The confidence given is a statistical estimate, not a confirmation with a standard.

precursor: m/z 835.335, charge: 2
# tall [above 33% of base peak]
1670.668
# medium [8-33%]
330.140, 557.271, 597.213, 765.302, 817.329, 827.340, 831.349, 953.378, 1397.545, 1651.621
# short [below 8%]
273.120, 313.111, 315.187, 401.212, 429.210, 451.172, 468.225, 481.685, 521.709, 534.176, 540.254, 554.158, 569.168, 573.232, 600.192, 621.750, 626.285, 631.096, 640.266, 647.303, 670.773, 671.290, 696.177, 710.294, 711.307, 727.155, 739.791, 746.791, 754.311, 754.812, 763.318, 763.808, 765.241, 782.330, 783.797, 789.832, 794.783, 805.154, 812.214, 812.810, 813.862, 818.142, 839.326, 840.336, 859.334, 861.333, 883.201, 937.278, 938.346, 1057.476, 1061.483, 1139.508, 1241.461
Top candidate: SGQGVQC(+57.02)NELM(+15.99)C(+57.02)DR, 0.99
PTMs: carbamidomethylation on C7, oxidation on M11 and carbamidomethylation on C12
Chemical formula: C62H104N22O26S3
Monoisotopic mass: 1668.6654 Da
Intensity explained: 26%
Bonds covered: 9 of 13
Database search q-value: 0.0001
Peak identities:
597.21: y4
710.29: y5
839.33: y6
953.38: y7
1241.46: y9
670.77: y10²⁺
1397.55: y11
763.32: y12²⁺
273.12: b3
330.14: b4
429.21: b5
557.27: b6
831.35: b8
754.31: y12-H2O²⁺
754.81: y12-NH3²⁺
313.11: b4-NH3
401.21: a5

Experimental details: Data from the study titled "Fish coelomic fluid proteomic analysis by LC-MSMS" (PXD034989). Enzymatic digestion was performed using trypsin. Acquisition was done on timsTOF Pro.